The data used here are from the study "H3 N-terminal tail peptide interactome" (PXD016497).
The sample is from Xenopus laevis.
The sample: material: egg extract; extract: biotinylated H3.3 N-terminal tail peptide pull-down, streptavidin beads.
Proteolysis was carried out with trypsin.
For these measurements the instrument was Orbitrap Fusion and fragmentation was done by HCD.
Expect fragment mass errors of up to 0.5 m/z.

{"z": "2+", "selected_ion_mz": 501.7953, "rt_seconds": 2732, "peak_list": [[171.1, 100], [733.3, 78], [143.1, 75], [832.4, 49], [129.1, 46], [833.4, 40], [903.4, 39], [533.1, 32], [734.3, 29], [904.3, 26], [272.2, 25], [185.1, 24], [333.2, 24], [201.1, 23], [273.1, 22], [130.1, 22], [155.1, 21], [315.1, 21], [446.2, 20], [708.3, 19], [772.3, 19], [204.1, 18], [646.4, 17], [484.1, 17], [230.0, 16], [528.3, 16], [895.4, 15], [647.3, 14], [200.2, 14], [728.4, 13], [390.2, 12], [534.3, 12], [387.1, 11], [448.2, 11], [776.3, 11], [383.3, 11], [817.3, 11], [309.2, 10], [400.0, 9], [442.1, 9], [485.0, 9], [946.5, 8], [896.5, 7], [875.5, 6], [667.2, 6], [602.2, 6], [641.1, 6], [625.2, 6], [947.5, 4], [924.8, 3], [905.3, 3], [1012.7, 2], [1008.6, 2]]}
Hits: {"VAVSLSLEGK": "very high"}
PTMs: none; Elemental formula: C44H79N11O15; Calculated mass: 1001.5757 Da; Precursor mass error: +0.3 ppm; Bond coverage: 8 of 9; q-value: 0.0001; Precursor neutral mass: 1001.576 Da
Annotation: y_1-H2O+ = 129.1, a_2+ = 143.1, b_2+ = 171.1, y_2+ = 204.1, y_3-H2O+ = 315.1, y_3+ = 333.2, y_4+ = 446.2, y_5+ = 533.1, y_5+ isotope = 534.3, y_6+ = 646.4, y_7+ = 733.3, y_7+ isotope = 734.3, y_8+ = 832.4, y_9+ = 903.4, y_9+ isotope = 904.3